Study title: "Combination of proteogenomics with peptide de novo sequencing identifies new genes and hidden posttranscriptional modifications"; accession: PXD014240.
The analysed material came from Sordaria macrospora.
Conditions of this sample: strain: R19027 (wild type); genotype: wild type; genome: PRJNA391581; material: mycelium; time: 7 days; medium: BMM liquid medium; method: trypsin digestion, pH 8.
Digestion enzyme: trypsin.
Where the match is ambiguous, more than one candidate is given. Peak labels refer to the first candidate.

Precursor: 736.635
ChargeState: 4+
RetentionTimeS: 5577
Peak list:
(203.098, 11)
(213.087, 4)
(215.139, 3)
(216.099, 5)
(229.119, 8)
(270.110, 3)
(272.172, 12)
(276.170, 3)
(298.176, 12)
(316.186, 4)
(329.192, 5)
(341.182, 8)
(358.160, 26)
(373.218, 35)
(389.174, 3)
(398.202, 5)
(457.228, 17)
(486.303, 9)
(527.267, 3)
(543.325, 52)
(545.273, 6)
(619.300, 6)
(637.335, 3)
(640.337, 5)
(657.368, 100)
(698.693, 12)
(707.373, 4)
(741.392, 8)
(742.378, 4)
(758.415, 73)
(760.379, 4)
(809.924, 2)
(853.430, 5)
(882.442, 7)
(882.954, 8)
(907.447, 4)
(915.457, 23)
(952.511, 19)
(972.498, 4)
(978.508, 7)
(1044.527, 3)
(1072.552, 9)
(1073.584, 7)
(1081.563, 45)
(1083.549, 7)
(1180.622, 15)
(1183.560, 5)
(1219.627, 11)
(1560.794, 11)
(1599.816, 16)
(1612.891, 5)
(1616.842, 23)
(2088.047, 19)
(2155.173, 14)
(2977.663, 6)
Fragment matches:
* 272.172 = y2 +PR
* 373.218 = y3 +T
* 486.303 = y4 +I
* 543.325 = y5 +G
* 657.368 = y6 +N
* 329.192 = y6++
* 758.415 = y7 +T
* 1219.627 = y11
* 1616.842 = y15
* 316.186 = b3 +TTI
* 952.511 = b8
* 1081.563 = b9 +E
* 1180.622 = b10 +V
* 741.392 = b13++ +FGP
* 640.337 = y6-NH3
* 1599.816 = y15-NH3
* 298.176 = b3-H2O
* 213.087 = PD internal
* 215.139 = TI internal
* 216.099 = TN internal
* 229.119 = VE internal
* 270.110 = GPD internal
* 276.170 = FK internal
* 341.182 = PDK internal
* 398.202 = GPDK internal
Call: TTIFKDFVEVFGPDKFTNVTNGITPR
Match probability: 0.99
PTMs: none
Calculated monoisotopic mass: 2942.5178 Da
Bonds covered: 13 of 25
Precursor neutral mass: 2942.511 Da
Order not fixed by the main ion series: T1-I3, F4-V8, G12-P13, D14-K15, F16-V19, P25-R26